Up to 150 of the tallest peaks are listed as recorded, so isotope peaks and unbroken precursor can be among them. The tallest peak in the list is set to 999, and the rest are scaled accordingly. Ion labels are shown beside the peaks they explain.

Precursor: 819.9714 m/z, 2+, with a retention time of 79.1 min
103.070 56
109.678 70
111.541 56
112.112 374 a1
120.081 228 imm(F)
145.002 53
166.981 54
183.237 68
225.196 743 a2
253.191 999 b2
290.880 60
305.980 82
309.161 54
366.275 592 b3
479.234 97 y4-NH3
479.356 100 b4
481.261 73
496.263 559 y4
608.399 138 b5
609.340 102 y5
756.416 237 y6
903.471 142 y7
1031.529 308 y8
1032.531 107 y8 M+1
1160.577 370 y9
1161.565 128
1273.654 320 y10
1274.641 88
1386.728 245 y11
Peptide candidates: {"[+26.0157]-ILLLEQFFLPHSR": "85%"}
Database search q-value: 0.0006; Precursor neutral mass: 1637.928 Da; Residues the ladder does not order: I1-L2, P10-R13

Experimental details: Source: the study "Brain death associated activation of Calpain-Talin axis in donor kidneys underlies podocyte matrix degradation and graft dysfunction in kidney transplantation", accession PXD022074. Sampled organism(s): Homo sapiens. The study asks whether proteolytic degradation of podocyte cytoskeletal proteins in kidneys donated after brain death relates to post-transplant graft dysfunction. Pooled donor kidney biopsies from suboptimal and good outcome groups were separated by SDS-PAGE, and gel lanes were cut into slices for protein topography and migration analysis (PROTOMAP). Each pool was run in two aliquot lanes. Experimental condition: run type: fraction series; material: kidney cortex biopsy, pooled; fraction: gel slice 15. Proteolytic enzyme: trypsin. Acquisition instrument: Q Exactive HF.